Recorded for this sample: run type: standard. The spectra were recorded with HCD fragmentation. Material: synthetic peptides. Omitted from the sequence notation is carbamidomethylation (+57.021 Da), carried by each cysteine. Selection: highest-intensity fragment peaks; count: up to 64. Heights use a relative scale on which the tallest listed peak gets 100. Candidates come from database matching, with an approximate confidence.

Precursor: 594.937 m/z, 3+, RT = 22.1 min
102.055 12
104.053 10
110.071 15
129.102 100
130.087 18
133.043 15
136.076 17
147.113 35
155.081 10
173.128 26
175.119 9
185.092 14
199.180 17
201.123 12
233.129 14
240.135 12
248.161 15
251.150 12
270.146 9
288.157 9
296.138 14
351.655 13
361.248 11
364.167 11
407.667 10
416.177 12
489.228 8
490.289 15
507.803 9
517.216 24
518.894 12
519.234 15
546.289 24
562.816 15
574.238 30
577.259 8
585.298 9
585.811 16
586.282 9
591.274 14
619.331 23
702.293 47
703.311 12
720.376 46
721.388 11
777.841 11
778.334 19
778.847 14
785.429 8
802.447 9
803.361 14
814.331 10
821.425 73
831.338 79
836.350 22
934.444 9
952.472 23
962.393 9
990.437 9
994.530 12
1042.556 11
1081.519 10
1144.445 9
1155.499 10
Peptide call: ARCEGQEMTTEELTK
P(correct): 99%
Competing matches: none found
Modifications: only the fixed ones
Elemental formula: C70H119N21O29S2
Calculated monoisotopic mass: 1781.7924 Da
Precursor neutral mass: 1781.789 Da
Peak identities:
mz,ion
129.102,y1-H2O
831.338,b7
821.425,y7
702.293,b6
720.376,y6
147.113,y1
574.238,b5
517.216,b4
952.472,y8
619.331,y5
778.334,y13^2
130.087,y1-NH3
133.043,Imm-C(cam)
248.161,y2
490.289,y4
351.655,b6^2
102.055,Imm-E
416.177,b7^2
361.248,y3
1081.519,y9
104.053,Imm-M
407.667,b7-NH3^2
814.331,b7-NH3
962.393,b8
934.444,y8-H2O
489.228,a4